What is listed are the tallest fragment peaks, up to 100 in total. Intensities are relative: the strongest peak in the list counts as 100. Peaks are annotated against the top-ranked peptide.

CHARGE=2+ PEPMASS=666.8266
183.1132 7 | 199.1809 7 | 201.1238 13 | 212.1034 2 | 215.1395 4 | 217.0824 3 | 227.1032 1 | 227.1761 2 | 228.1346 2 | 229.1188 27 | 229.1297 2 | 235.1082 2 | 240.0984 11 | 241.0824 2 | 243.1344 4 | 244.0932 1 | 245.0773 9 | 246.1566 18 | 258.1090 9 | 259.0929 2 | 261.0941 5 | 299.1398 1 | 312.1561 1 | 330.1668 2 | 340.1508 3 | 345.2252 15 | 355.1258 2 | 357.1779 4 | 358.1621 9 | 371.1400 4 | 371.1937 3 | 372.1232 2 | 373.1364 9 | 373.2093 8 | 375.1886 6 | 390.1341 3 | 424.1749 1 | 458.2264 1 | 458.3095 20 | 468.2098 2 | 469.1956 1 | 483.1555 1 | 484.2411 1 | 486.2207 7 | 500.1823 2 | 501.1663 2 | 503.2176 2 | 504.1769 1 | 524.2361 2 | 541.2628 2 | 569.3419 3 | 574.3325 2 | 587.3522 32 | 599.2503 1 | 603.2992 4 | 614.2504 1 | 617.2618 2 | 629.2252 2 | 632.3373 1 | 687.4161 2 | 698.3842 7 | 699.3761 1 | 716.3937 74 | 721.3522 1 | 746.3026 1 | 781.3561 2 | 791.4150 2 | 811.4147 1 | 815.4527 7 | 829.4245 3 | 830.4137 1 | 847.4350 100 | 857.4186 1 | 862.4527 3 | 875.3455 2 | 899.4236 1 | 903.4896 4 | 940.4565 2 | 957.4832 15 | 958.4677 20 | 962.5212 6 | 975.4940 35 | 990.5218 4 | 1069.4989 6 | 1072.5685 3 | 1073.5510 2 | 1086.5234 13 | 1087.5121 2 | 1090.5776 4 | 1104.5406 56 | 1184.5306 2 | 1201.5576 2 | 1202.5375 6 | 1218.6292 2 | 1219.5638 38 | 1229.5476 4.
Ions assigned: 201.1238 -> a2, 215.1395 -> int(EL-CO), 217.0824 -> int(DE-CO), 229.1188 -> b2, 229.1297 -> y2-NH3, 240.0984 -> int(EQ-H2O), 241.0824 -> int(EE-H2O), 243.1344 -> int(EL), 245.0773 -> int(DE), 246.1566 -> y2, 258.1090 -> int(EQ), 259.0929 -> int(EE), 330.1668 -> a3, 340.1508 -> b3-H2O, 345.2252 -> y3, 355.1258 -> int(DEQ-H2O), 358.1621 -> b3, 372.1232 -> int(MEE-H2O), 373.1364 -> int(DEQ), 390.1341 -> int(MEE), 458.2264 -> a4, 458.3095 -> y4, 468.2098 -> b4-H2O, 469.1956 -> b4-NH3, 486.2207 -> b4, 503.2176 -> int(MEEL), 504.1769 -> int(DEQM), 569.3419 -> y5-H2O, 587.3522 -> y5, 599.2503 -> b5-H2O, 617.2618 -> b5, 698.3842 -> y6-H2O, 716.3937 -> y6, 746.3026 -> b6, 829.4245 -> y7-H2O, 830.4137 -> y7-NH3, 847.4350 -> y7, 875.3455 -> b7, 957.4832 -> y8-H2O, 958.4677 -> y8-NH3, 975.4940 -> y8, 1069.4989 -> b9-H2O, 1086.5234 -> y9-H2O, 1104.5406 -> y9, 1201.5576 -> y10-H2O, 1202.5375 -> y10-NH3, 1219.5638 -> y10
Best candidate: LDEQMEELVAR, very high
Chemical formula: C55H93N15O21S | Calculated monoisotopic mass: 1331.6391 Da | Precursor mass error: -0.4 ppm | Explained intensity: 82% | Backbone bonds with an ion: 9 of 10 | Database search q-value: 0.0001 | Species: Saccharomyces cerevisiae | Observed mass: 1331.639 Da

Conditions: The origin of the sample is Saccharomyces cerevisiae. Conditions of this sample: material: affinity pull-down eluate. Digestion protease: trypsin. MS instrument: Orbitrap Fusion Lumos. Multiply charged fragments may be listed at their singly charged m/z, since the data were charge-deconvoluted.